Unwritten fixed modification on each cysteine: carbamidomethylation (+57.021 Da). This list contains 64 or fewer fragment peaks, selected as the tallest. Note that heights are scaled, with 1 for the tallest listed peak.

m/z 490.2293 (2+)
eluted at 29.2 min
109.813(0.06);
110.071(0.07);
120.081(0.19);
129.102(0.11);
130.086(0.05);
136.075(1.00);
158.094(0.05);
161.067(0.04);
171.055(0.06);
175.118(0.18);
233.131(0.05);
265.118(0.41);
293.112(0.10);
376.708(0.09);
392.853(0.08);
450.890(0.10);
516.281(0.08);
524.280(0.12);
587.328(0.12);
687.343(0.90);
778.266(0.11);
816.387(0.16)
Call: YEYSYVR
Conf.: 0.98
Mass error: -0.7 ppm; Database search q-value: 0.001; Precursor neutral mass: 978.444 Da; Order not shown by the fragments: S4-V6
What each peak is:
ion	m/z
immonium Y	136.08
y1-NH3	158.09
y1	175.12
a2	265.12
b2	293.11
y4	524.28
y5	687.34
y6	816.39

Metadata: Sample from Paramecium tetraurelia. Digest: trypsin. Spectra were acquired on timsTOF Pro 2.